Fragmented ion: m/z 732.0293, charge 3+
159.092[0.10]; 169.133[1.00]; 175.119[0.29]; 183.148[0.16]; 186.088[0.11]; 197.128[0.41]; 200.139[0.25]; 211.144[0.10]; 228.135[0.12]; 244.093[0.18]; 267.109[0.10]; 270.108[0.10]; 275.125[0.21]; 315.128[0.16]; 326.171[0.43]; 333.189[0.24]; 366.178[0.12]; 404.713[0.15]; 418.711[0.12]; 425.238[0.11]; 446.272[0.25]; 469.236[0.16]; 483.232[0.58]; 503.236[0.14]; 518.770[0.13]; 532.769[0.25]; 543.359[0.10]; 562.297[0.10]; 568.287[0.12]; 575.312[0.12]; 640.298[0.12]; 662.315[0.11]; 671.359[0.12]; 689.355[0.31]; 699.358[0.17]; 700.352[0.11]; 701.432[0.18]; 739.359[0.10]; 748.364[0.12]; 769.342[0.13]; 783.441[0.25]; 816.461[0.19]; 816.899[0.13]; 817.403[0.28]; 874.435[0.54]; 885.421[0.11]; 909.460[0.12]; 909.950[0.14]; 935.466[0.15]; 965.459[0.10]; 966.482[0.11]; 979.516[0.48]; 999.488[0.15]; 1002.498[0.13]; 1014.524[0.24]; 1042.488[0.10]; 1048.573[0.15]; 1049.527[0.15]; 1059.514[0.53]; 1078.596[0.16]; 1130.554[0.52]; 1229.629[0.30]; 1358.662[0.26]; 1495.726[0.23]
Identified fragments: 175.119 = y1 +R; 333.189 = y3 +GT; 446.272 = y4 +I; 575.312 = y5 +E; 689.355 = y6 +N; 874.435 = y8 +GQ; 1002.498 = y9 +Q; 1059.514 = y10 +G; 1130.554 = y11 +A; 1229.629 = y12 +V; 1358.662 = y13 +E; 1495.726 = y14 +H; 748.364 = y14++; 816.899 = y15++ +H; 885.421 = y16++ +H; 999.488 = y18++ +EV; 197.128 = b2 +PV; 326.171 = b3 +E; 425.238 = b4 +V; 562.297 = b5 +H; 699.358 = b6 +H; 418.711 = b7++ +H; 965.459 = b8 +E; 483.232 = b8++; 532.769 = b9++ +V; 568.287 = b10++ +A; 1042.488 = y10-NH3; 739.359 = y14-H2O++; 169.133 = a2; 671.359 = a6; 186.088 = int. GQ; 228.135 = int. VAG; 244.093 = int. NE; 267.109 = int. HE; 275.125 = int. HH; 366.178 = int. EVH; 503.236 = int. EVHH
Best match: PVEVHHHEVAGQGQNEIGTR [0.99]
Elemental formula: C92H144N32O31 | Monoisotopic mass: 2193.0675 Da | Mass error: -0.7 ppm | Protein match: Glutamine synthetase (glnA, Q1LLN5) | Protein positions: 208-227 | Measured neutral mass: 2193.066 Da

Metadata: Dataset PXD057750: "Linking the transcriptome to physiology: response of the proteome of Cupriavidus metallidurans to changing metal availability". Sampled organism(s): Cupriavidus metallidurans CH34. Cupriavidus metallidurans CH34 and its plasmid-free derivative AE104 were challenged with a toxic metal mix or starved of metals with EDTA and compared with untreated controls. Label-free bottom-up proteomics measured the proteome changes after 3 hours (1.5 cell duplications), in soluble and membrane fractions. The sample: medium: Tris-buffered mineral salt medium with sodium gluconate. Digestion: trypsin. Peptides were fragmented with HCD and the spectra were recorded on Orbitrap Exploris 480.